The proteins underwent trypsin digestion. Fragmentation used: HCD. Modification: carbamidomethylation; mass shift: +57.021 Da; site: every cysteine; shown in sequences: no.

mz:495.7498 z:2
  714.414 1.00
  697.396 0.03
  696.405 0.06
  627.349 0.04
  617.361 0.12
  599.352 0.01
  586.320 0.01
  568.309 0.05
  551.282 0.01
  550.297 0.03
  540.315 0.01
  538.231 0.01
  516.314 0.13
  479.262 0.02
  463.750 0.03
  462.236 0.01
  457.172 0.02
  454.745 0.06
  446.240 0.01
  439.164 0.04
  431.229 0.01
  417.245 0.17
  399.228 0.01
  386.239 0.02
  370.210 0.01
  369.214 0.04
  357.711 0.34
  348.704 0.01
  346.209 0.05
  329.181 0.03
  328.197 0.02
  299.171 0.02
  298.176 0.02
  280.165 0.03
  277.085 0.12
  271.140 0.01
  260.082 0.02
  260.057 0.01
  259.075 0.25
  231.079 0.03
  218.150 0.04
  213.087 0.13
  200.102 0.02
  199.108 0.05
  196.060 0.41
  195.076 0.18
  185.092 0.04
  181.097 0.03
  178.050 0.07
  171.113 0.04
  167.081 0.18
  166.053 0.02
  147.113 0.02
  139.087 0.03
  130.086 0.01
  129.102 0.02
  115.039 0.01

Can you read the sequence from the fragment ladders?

The precursor ion at m/z 495.7498 carries charge 2+, so its neutral mass is 989.485 Da.

Stepping through the y ions from the C-terminus, beginning from water plus a proton (19.018):
y1 147.113: +128.095 = K
y2 218.150: +71.037 = A
y3 346.209: +128.059 = Q
y4 417.245: +71.036 = A
y5 516.314: +99.069 = V
y6 617.361: +101.047 = T
y7 714.414: +97.053 = P
From: last y ion; to: whole peptide (MH+); difference: 276.08 = a gap consistent with E + M(+15.99)

From these steps alone: [276.08 Da]PTVAQAK.

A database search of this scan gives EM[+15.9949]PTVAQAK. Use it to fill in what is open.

- EM[+15.9949]: calculated 276.078, observed 276.08
Its calculated mass is 989.485 Da, and the precursor gives 989.485.

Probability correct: 99%
Assigned peaks: 129.102 y1-H2O | 130.086 y1-NH3 | 147.113 y1 | 171.113 internal VA | 181.097 internal PT-H2O | 199.108 internal PT | 200.102 internal AQ | 213.087 b2-CH4SO | 218.150 y2 | 259.075 b2-H2O | 271.140 internal AQA | 277.085 b2 | 280.165 internal PTV-H2O | 298.176 internal PTV | 299.171 internal VAQ | 328.197 y3-H2O | 329.181 y3-NH3 | 346.209 y3 | 348.704 y7-H2O^2 | 357.711 y7^2 | 369.214 internal PTVA | 370.210 internal VAQA | 399.228 y8-CH4SO^2 | 417.245 y4 | 431.229 y8^2 | 457.172 b4-H2O | 463.750 p-CH4SO^2 | 516.314 y5 | 568.309 internal PTVAQA | 599.352 y6-H2O | 617.361 y6 | 696.405 y7-H2O | 714.414 y7